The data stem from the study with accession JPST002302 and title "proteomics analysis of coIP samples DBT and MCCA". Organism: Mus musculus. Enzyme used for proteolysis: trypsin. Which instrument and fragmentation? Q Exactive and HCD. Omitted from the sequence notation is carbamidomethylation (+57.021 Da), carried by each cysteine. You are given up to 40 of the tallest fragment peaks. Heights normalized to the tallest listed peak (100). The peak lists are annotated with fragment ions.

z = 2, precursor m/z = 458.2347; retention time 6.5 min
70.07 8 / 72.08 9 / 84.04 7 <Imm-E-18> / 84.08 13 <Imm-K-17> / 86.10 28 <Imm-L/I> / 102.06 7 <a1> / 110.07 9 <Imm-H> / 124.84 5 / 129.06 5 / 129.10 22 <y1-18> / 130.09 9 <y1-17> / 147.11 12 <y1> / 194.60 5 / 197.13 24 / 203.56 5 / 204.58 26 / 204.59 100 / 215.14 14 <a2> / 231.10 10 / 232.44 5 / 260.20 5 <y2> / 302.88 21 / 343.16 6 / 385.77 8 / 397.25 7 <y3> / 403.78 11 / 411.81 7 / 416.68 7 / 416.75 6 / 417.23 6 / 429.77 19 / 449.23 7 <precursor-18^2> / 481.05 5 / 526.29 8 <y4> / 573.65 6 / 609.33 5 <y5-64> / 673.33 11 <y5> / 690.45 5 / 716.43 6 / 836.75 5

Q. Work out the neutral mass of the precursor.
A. 914.455 Da; that is (m/z − 1.00728) times 2.

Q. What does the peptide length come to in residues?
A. The peptide is 7 residues long.

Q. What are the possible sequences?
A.
  EIM[Oxidation]EHIK (prob. 99%)